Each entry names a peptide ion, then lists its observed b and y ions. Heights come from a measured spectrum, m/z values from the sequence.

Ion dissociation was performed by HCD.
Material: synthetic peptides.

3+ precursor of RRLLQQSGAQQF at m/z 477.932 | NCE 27
166.0863, 210 [y1] | 294.1448, 30 [y2] | 398.2510, 20 [b6^2] | 441.7670, 20 [b7^2] | 470.2778, 240 [b8^2] |
505.7963, 929 [b9^2] | 569.8256, 999 [b10^2] | 633.8549, 529 [b11^2]

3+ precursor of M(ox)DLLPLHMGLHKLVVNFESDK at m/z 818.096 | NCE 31
147.1128, 133 [y1] | 262.1397, 40 [y2] | 263.0696, 493 [b2] | 349.1718, 186 [y3] | 376.1537, 813 [b3] |
478.2144, 80 [y4] | 489.2378, 93 [b4] | 625.2828, 67 [y5] | 658.3539, 67 [y11^2] | 701.8703, 80 [b12^2] |
739.3257, 160 [y6] | 758.4124, 93 [b13^2] | 808.9269, 133 [y14^2] | 838.3941, 186 [y7] | 877.4564, 253 [y15^2] |
914.5023, 107 [b16^2] | 933.9984, 80 [y16^2] | 937.4625, 213 [y8] | 967.4740, 27 [b8] | 982.5248, 999 [y17^2] |
1039.0668, 186 [y18^2] | 1050.5466, 213 [y9] | 1095.6088, 67 [y19^2] | 1178.6416, 146 [y10] | 1315.7004, 67 [y11] |
1485.8060, 27 [y13]

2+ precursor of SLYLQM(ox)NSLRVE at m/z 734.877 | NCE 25
148.0604, 50 [y1] | 201.1234, 440 [b2] | 247.1288, 230 [y2] | 364.1867, 999 [b3] | 403.2299, 470 [y3] |
477.2708, 200 [b4] | 496.7451, 230 [y8^2] | 516.3140, 140 [y4] | 553.2872, 270 [y9^2] | 603.3461, 160 [y5] |
605.3293, 60 [b5] | 611.8161, 400 [b10^2] | 634.8188, 599 [y10^2] | 661.3503, 90 [b11^2] | 691.3608, 20 [y11^2] |
717.3890, 240 [y6] | 752.3647, 40 [b6] | 864.4244, 330 [y7] | 866.4077, 30 [b7] | 953.4397, 20 [b8] |
992.4830, 450 [y8] | 1066.5238, 20 [b9] | 1105.5670, 270 [y9] | 1222.6249, 70 [b10] | 1268.6304, 130 [y10]

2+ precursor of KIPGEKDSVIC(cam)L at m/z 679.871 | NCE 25
132.1019, 10 [y1] | 242.1863, 360 [b2] | 292.1326, 440 [y2] | 405.2166, 70 [y3] | 525.3031, 20 [b5] |
534.3084, 20 [b10^2] | 559.2816, 619 [y10^2] | 591.3171, 20 [y5] | 614.3237, 80 [b11^2] | 615.8235, 70 [y11^2] |
768.4250, 10 [b7] | 834.4390, 20 [y7] | 954.5255, 80 [b9] | 963.4816, 10 [y8] | 1020.5031, 30 [y9] |
1067.6095, 200 [b10] | 1117.5558, 999 [y10] | 1230.6399, 40 [y11]

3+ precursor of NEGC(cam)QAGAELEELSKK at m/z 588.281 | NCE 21
244.0928, 207 [b2] | 301.1143, 11 [b3] | 552.3008, 57 [y10^2] | 587.8193, 218 [y11^2] | 651.8486, 80 [y12^2] |
731.8640, 92 [y13^2] | 733.4091, 11 [y6] | 760.3747, 999 [y14^2] | 824.8960, 57 [y15^2]

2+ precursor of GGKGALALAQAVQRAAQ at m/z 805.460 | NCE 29
147.0764, 999 [y1] | 300.1666, 120 [b4] | 371.2037, 310 [b5] | 445.2518, 140 [y4] | 484.2878, 360 [b6] |
555.3250, 310 [b7] | 573.3104, 150 [y5] | 661.3886, 140 [b14^2] | 668.4090, 360 [b8] | 672.3787, 160 [y6] |
696.9072, 100 [b15^2] | 732.4257, 300 [b16^2] | 739.4461, 160 [b9] | 743.4158, 210 [y7] | 748.4388, 80 [y15^2] |
867.5047, 80 [b10] | 871.4744, 350 [y8] | 942.5115, 559 [y9] | 1055.5956, 549 [y10] | 1126.6327, 539 [y11] |
1239.7168, 270 [y12] | 1310.7539, 100 [y13] | 1367.7754, 230 [y14]

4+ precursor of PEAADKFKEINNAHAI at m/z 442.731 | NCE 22
132.1019, 444 [y1] | 203.1390, 400 [y2] | 227.1026, 333 [b2] | 298.1397, 133 [b3] | 320.1641, 44 [y6^2] |
340.1979, 178 [y3] | 369.1768, 89 [b4] | 377.2011, 155 [b10^3] | 386.2085, 178 [y10^3] | 411.2350, 422 [y4] |
415.2154, 244 [b11^3] | 428.9068, 266 [y11^3] | 453.2297, 155 [b12^3] | 467.2491, 67 [y12^3] | 484.2038, 355 [b5] |
505.2749, 111 [y9^2] | 508.7560, 200 [b9^2] | 514.6072, 866 [y14^3] | 522.5951, 999 [b14^3] | 525.2780, 599 [y5] |
546.2741, 666 [b15^3] | 557.6214, 444 [y15^3] | 565.2980, 222 [b10^2] | 578.8091, 422 [y10^2] | 622.3195, 155 [b11^2] |
639.3209, 178 [y6] | 714.8595, 244 [b13^2]

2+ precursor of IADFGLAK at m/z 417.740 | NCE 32
147.1128, 140 [y1] | 185.1284, 270 [b2] | 218.1499, 500 [y2] | 300.1554, 80 [b3] | 331.2340, 150 [y3] |
388.2554, 300 [y4] | 504.2453, 240 [b5] | 535.3239, 589 [y5] | 650.3508, 659 [y6] | 721.3879, 999 [y7]

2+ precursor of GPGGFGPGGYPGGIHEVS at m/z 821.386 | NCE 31
106.0499, 30 [y1] | 155.0815, 170 [b2] | 205.1183, 20 [y2] | 212.1030, 260 [b3] | 269.1244, 320 [b4] |
334.1609, 20 [y3] | 416.1928, 529 [b5] | 471.2198, 410 [y4] | 473.2143, 320 [b6] | 570.2671, 30 [b7] |
584.3038, 30 [y5] | 585.2829, 140 [y12^2] | 613.7936, 80 [y13^2] | 627.2885, 50 [b8] | 641.3253, 90 [y6] |
654.8096, 559 [b15^2] | 684.3100, 50 [b9] | 687.3279, 40 [y14^2] | 698.3468, 80 [y7] | 719.3309, 739 [b16^2] |
768.8651, 220 [b17^2] | 792.8757, 70 [y17^2] | 795.3995, 999 [y8] | 847.3734, 250 [b10] | 958.4629, 100 [y9] |
1001.4476, 30 [b12] | 1015.4843, 80 [y10] | 1058.4690, 50 [b13] | 1072.5059, 100 [y11] | 1169.5586, 450 [y12] |
1171.5531, 260 [b14] | 1226.5801, 450 [y13] | 1308.6119, 40 [b15] | 1373.6484, 60 [y14] | 1430.6699, 30 [y15] |
1487.6914, 60 [y16]

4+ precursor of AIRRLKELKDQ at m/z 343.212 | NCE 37
147.0764, 100 [y1] | 185.1284, 100 [b2] | 249.1690, 460 [b4^2] | 262.1034, 80 [y2] | 289.8556, 100 [b7^3] |
305.7110, 110 [b5^2] | 327.5503, 20 [b8^3] | 341.2296, 100 [b3] | 369.7585, 999 [b6^2] | 390.1983, 200 [y3] |
408.5909, 150 [b10^3] | 434.2798, 889 [b7^2] | 490.8218, 290 [b8^2] | 497.3307, 50 [b4] | 503.2824, 50 [y4] |
554.8693, 160 [b9^2] | 610.4147, 150 [b5] | 738.5097, 20 [b6] | 867.5523, 20 [b7] | 980.6364, 20 [b8]

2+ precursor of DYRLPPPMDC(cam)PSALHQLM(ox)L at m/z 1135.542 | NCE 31
279.1373, 160 [y2] | 392.2214, 50 [y3] | 435.1987, 430 [b3] | 520.2800, 290 [y4] | 548.2827, 759 [b4] |
645.3355, 210 [b5] | 657.3389, 470 [y5] | 742.3882, 60 [b6] | 750.8341, 60 [b13^2] | 770.4229, 100 [y6] |
839.4410, 50 [b7] | 861.9042, 250 [y15^2] | 875.9056, 470 [b15^2] | 918.4463, 50 [y16^2] | 939.9349, 999 [b16^2] |
970.4815, 160 [b8] | 996.4968, 599 [y17^2] | 1025.5448, 120 [y9] | 1069.9946, 370 [b18^2] | 1078.0284, 250 [y18^2] |
1085.5084, 559 [b9] | 1185.5754, 180 [y10] | 1245.5391, 130 [b10]